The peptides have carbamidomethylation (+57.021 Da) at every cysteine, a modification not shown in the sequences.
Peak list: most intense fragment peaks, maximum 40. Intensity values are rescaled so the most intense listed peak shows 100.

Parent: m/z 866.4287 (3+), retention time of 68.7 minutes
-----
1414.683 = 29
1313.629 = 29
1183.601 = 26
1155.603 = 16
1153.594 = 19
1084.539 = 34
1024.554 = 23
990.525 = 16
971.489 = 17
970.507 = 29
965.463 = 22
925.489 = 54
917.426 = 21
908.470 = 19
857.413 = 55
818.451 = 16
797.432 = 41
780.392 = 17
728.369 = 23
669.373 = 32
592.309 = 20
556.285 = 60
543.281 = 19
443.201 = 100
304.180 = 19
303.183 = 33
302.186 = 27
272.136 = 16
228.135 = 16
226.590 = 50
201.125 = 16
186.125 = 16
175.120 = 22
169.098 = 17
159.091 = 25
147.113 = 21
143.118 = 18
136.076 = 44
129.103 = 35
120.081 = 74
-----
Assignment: GRDTLGQEINVTCEVQQLLGNN[Ammonia-loss]R
Confidence in the match: about even, 50%
Next best: GRDTLGQEINVTCEVQQLLGN[Ammonia-loss]NR (less likely, 25%)
The peaks do not settle the modification site.
Neutral mass: 2596.264 Da
Peaks accounted for under the best match: 443.201 = y(4), 556.285 = y(5), 857.413 = b(8), 925.489 = y(8), 797.432 = y(7), 1084.539 = b(10), 669.373 = y(6), 970.507 = b(9), 1313.629 = y(11), 1414.683 = y(12), 1183.601 = b(11), 1024.554 = y(9), 728.369 = b(7), 175.120 = y(1), 592.309 = b(11)^2+, 543.281 = b(5), 1153.594 = y(10), 908.470 = y(8)-17, 780.392 = y(7)-17, 201.125 = internal VT, 228.135 = internal IN, 272.136 = y(2)

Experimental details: Derived from Arabidopsis thaliana. Recorded for this sample: strain: Col-0; genotype: wild type; treatment: 15N metabolic labelling. Proteins were digested with trypsin. Instrument used: Orbitrap Exploris 240. Fragmentation used: HCD.